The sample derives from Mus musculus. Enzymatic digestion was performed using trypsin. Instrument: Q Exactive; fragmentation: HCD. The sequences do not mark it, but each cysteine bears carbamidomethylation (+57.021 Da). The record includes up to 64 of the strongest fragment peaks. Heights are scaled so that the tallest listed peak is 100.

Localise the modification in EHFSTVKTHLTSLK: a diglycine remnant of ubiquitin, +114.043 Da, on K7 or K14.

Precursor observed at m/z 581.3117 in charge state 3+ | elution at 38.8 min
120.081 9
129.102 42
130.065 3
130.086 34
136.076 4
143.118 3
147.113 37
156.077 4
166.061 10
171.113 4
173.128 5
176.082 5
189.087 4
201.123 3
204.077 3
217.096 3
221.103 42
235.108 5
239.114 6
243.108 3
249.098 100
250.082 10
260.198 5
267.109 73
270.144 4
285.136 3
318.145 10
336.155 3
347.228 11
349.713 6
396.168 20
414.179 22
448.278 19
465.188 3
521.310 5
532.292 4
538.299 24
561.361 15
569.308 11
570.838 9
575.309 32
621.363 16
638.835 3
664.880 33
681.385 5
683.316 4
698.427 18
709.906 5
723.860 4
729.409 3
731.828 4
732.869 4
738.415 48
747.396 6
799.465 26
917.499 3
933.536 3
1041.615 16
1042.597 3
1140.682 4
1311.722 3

A modification at K7 accounts for y1 at 147.113, y4 at 448.278 and y7 at 799.465, whereas one at K14 does not. Position of the modification: K7. Written out: EHFSTVK[GG]THLTSLK.

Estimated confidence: 99%
Peaks accounted for:
* 147.113 = y1
* 260.198 = y2
* 347.228 = y3
* 448.278 = y4
* 561.361 = y5
* 698.427 = y6
* 349.713 = y6^2
* 799.465 = y7
* 1041.615 = y8
* 521.310 = y8^2
* 1140.682 = y9
* 570.838 = y9^2
* 621.363 = y10^2
* 664.880 = y11^2
* 738.415 = y12^2
* 538.299 = y13^3
* 267.109 = b2
* 414.179 = b3
* 129.102 = y1-H2O
* 130.086 = y1-NH3
* 681.385 = y6-NH3
* 1311.722 = y11-NH3
* 729.409 = y12-H2O^2
* 249.098 = b2-H2O
* 396.168 = b3-H2O
* 683.316 = b6-H2O
* 638.835 = b10-H2O^2
* 732.869 = b12-H2O^2
* 239.114 = a2
* 575.309 = parent-H2O^3
* 173.128 = internal-TV-CO
* 189.087 = internal-ST
* 201.123 = internal-TV
* 217.096 = internal-FS-H2O
* 235.108 = internal-FS
* 285.136 = internal-HF
* 318.145 = internal-FST-H2O
* 336.155 = internal-FST
* 120.081 = imm. F